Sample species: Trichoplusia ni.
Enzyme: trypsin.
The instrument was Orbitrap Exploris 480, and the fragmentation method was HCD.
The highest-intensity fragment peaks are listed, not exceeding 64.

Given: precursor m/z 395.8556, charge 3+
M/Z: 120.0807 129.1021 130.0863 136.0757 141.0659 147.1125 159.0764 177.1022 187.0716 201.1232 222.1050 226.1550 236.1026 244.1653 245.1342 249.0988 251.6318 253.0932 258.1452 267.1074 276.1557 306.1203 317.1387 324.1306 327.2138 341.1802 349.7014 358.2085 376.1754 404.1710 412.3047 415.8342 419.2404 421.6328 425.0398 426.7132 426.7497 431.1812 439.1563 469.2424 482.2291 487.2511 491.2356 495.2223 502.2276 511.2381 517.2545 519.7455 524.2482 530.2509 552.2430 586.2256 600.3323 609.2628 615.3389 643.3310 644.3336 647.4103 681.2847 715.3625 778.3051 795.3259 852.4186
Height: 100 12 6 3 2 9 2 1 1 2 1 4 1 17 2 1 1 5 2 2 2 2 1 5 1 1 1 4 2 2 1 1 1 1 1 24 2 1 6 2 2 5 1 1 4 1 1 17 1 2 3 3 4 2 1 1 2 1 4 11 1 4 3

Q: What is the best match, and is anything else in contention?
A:
1. FGEHDIENPK 99%

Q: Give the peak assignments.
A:
120.0807	imm F
129.1021	y1-H2O
130.0863	y1-NH3
147.1125	y1
159.0764	int(GE-CO)
177.1022	a2
187.0716	int(GE)
226.1550	y2-H2O
236.1026	b4^2
244.1653	y2
249.0988	int(EH-H2O)
253.0932	int(HD)
267.1074	int(EH)
306.1203	int(GEH-H2O)
324.1306	int(GEH)
341.1802	y3-NH3
358.2085	y3
426.7132	y7^2
439.1563	int(GEHD)
469.2424	y4-H2O
482.2291	y8-H2O^2
487.2511	y4
491.2356	y8^2
495.2223	int(EHDI)
519.7455	y9^2
586.2256	b5
600.3323	y5
715.3625	y6
852.4186	y7